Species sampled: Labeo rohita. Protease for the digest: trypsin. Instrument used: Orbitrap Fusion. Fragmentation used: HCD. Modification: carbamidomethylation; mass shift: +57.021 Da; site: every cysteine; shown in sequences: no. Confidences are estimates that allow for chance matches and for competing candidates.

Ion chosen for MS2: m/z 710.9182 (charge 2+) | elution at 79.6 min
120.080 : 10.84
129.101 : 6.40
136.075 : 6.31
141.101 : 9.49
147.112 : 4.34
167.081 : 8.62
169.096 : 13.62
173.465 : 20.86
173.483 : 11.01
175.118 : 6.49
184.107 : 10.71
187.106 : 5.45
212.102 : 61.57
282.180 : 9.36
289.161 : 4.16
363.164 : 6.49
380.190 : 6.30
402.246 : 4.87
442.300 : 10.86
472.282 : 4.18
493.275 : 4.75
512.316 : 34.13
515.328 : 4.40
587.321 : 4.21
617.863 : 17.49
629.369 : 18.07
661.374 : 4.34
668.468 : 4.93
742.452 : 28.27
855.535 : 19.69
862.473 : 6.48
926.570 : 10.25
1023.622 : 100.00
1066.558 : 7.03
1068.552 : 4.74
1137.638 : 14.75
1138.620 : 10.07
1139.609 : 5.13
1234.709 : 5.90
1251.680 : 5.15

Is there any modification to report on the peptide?
No, nothing to report.

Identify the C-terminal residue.
Arginine, written R.

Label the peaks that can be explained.
y1 +R at 175.118, y2 +N at 289.161, y3 +L at 402.246, y4 +L at 515.328, y5 +N at 629.369, y6 +L at 742.452, y7 +L at 855.535, y8 +A at 926.570, y9 +P at 1023.622, y9^2+ at 512.316, y11 +PN at 1234.709, y11^2+ at 617.863, y12^2+ +S at 661.374, b2 +VS at 187.106, b2-H2O at 169.096, b4-H2O at 380.190, internal PN-CO at 184.107, internal PN at 212.102, internal PAL at 282.180, internal PNPAL at 493.275

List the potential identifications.
1) VSPNPALLNLLNR, confident

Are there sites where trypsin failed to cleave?
No site was missed.